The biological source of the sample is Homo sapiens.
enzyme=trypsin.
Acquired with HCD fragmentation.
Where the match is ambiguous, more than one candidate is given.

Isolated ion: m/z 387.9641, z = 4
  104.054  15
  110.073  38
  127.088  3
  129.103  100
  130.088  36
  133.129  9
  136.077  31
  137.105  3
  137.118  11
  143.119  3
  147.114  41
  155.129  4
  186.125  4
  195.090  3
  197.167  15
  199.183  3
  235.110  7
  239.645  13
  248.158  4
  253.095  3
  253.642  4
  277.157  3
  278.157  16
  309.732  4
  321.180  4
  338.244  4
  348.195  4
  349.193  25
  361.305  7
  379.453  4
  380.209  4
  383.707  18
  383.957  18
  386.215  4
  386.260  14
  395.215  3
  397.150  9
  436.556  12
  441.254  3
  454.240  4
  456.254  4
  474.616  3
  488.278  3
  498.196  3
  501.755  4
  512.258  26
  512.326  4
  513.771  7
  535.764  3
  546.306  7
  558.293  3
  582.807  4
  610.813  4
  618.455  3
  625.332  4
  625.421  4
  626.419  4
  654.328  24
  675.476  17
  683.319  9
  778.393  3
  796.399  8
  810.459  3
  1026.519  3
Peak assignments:
y1 147.114
y2 278.157
y3 349.193
y4 512.258
y5 625.332
y7 810.459
y8^2 456.254
y9^2 513.771
y11^2 610.813
y12^2 654.328
y12^3 436.556
b8 796.399
y1-H2O 129.103
y1-NH3 130.088
b5-NH3^2 253.642
b8-H2O 778.393
b9-NH3^2 454.240
precursor-NH3^4 383.707
int(GK) 186.125
int(GH) 195.090
int(YA) 235.110
int(HD) 253.095
int(LY) 277.157
int(LYA) 348.195
int(SGHD) 397.150
Imm-M 104.054
Imm-H 110.073
Imm-Y 136.077
precursor-NH3^4+i 383.957
Peptide call: KISGHDTGKLYAMK
Match probability: 0.99
Also possible: none close
Monoisotopic mass: 1547.8130 Da
Matched intensity: 71%
Bonds covered: 11 of 13
Protein: Ribosomal protein S6 kinase alpha-5 (RPS6KA5, O75582)
Location: 68-81
Residues the ladder does not order: K1-I2, G4-H5